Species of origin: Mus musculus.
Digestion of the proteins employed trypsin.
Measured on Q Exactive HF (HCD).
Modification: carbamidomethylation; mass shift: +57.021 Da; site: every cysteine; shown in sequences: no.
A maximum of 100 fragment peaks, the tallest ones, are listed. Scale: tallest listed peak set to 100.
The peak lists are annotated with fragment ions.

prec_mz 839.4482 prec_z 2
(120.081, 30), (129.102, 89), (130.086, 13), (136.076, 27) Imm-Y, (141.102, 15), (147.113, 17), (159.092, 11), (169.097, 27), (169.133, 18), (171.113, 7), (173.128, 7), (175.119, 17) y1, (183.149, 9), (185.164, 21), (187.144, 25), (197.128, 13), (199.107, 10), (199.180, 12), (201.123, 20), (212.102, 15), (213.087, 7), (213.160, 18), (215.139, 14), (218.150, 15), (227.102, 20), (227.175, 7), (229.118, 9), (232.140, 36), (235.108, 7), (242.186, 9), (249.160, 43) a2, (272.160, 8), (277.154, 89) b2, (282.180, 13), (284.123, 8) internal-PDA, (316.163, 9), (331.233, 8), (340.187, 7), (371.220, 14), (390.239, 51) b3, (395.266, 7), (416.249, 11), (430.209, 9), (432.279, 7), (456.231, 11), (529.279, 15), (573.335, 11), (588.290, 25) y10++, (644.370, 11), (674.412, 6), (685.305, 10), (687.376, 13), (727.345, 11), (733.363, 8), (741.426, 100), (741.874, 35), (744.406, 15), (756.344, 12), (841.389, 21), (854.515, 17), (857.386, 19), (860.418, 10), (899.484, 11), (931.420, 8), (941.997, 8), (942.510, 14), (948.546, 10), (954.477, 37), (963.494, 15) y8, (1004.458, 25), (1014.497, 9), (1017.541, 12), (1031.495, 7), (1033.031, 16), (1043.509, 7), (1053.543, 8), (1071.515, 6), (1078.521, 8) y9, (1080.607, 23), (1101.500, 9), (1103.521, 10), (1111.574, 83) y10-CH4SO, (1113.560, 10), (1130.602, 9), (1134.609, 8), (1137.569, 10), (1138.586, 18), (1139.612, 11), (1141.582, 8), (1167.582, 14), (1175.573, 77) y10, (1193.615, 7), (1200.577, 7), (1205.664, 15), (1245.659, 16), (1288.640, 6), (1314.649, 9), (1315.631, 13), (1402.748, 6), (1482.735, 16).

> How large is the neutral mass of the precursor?
From (m/z − 1.00728) × 2 we get 1676.882 Da.

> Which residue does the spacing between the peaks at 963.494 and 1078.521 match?
gap=115.027; residue=aspartate (D); residue mass=115.027

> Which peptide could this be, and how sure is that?
#1 YILLPDAM(+15.99)NIELTR | confident, 99%

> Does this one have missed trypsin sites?
No.

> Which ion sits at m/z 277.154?
m/z 277.154 is assigned as b2, that is, the first 2 residues (YI), charge 1+.

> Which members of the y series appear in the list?
y1, y8, y9 and y10.

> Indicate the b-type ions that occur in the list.
b2 and b3.